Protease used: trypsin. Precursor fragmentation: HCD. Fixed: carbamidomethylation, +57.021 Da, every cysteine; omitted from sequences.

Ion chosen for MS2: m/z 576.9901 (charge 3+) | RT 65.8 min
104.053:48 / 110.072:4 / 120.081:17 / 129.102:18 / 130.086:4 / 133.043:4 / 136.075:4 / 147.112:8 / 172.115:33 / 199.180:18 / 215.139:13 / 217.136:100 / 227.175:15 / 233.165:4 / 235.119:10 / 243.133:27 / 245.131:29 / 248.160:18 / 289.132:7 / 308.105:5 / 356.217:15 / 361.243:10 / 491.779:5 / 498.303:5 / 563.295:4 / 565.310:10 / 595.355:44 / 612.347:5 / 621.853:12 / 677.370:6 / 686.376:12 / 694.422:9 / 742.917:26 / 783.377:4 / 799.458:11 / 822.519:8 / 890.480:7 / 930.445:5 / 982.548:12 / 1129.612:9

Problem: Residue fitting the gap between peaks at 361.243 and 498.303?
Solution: With a residue mass of 137.059, histidine (H) matches the gap of 137.060.

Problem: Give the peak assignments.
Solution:
M immonium 104.053
H immonium 110.072
F immonium 120.081
y1-H2O+ 129.102
y1-NH3+ 130.086
C(cam) immonium 133.043
y1+ 147.112
internal LL-CO 199.180
internal LT 215.139
a2+ 217.136
internal LL 227.175
internal PH 235.119
internal LE 243.133
b2+ 245.131
y2+ 248.160
internal CK 289.132
internal FC 308.105
internal LLE 356.217
y3+ 361.243
y8++ 491.779
y4+ 498.303
y9++ 565.310
y5+ 595.355
y10++ 621.853
y11-H2O++ 677.370
y11++ 686.376
y6+ 694.422
y12++ 742.917
y13++ 799.458
y7+ 822.519
y8+ 982.548
y9+ 1129.612

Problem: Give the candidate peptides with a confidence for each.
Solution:
1. MLLELFCKVPHLTK - 99%

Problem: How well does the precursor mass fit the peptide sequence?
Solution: Calculated m/z 576.9895 implies an error of +1.0 ppm.

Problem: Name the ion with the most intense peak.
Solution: mz=217.136; ion=a2+; description=the first 2 residues (ML), charge 1+, minus CO

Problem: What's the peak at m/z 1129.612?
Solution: It is y9+ at m/z 1129.612: the last 9 residues (FCKVPHLTK), charge 1+.

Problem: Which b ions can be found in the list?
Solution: b2.